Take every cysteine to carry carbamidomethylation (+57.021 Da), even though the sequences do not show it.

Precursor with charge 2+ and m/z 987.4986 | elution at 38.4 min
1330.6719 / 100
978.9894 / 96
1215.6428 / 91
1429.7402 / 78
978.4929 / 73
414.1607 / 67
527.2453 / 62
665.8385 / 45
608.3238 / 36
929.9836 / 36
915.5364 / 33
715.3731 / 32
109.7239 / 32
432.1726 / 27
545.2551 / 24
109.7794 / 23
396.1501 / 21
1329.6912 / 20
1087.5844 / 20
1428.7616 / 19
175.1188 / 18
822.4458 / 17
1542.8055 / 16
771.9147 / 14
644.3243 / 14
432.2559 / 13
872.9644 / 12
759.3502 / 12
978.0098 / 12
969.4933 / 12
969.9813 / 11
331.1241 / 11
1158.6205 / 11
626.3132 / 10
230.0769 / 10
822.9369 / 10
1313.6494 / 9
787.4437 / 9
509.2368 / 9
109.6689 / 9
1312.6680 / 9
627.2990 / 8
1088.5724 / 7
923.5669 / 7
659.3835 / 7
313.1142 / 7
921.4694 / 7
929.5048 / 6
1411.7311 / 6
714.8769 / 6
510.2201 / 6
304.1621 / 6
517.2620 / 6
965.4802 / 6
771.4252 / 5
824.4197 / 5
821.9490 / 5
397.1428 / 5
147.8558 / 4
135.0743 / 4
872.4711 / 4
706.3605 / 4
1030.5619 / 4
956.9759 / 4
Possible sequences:
1. DNTTIVN(deam)GAGDKQNIKER (confident, 99%)
Molecular formula: C80H136N26O32
Species: Bacteroides intestinalis
Observed mass: 1972.983 Da
Explained peaks:
1330.6719 / 100 [y12]
978.9894 / 96 [p-NH3²⁺]
1215.6428 / 91 [y11]
1429.7402 / 78 [y13]
978.4929 / 73 [p-H2O²⁺]
414.1607 / 67 [b4-H2O]
527.2453 / 62 [b5-H2O]
665.8385 / 45 [y12²⁺]
608.3238 / 36 [y11²⁺]
929.9836 / 36 [y17²⁺]
915.5364 / 33 [y7]
715.3731 / 32 [y13²⁺]
109.7239 / 32 [?]
432.1726 / 27 [b4]
545.2551 / 24 [b5]
109.7794 / 23 [?]
396.1501 / 21 [?]
1329.6912 / 20 [?]
1087.5844 / 20 [y9]
1428.7616 / 19 [?]
175.1188 / 18 [y1]
822.4458 / 17 [y15²⁺]
1542.8055 / 16 [?]
771.9147 / 14 [y14²⁺]
644.3243 / 14 [b6]
432.2559 / 13 [y3]
872.9644 / 12 [y16²⁺]
759.3502 / 12 [b7]
978.0098 / 12 [?]
969.4933 / 12 [?]
969.9813 / 11 [?]
331.1241 / 11 [b3]
1158.6205 / 11 [y10]
626.3132 / 10 [b6-H2O]
230.0769 / 10 [b2]
822.9369 / 10 [?]
1313.6494 / 9 [y12-NH3]
787.4437 / 9 [y6]
509.2368 / 9 [?]
109.6689 / 9 [?]
1312.6680 / 9 [y12-H2O]
627.2990 / 8 [b6-NH3]
1088.5724 / 7 [?]
923.5669 / 7 [?]
659.3835 / 7 [y5]
313.1142 / 7 [b3-H2O]
921.4694 / 7 [y17-NH3²⁺]
929.5048 / 6 [?]
1411.7311 / 6 [y13-H2O]
714.8769 / 6 [?]
510.2201 / 6 [?]
304.1621 / 6 [y2]
517.2620 / 6 [a5]
965.4802 / 6 [?]
771.4252 / 5 [?]
824.4197 / 5 [?]
821.9490 / 5 [?]
397.1428 / 5 [?]
147.8558 / 4 [?]
135.0743 / 4 [?]
872.4711 / 4 [?]
706.3605 / 4 [y13-H2O²⁺]
1030.5619 / 4 [y8]
956.9759 / 4 [?]

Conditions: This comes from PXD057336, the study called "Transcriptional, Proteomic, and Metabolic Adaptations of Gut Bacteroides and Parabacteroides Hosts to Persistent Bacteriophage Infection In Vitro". The sample was digested using trypsin. Spectra from Orbitrap Exploris 480, fragmentation method HCD.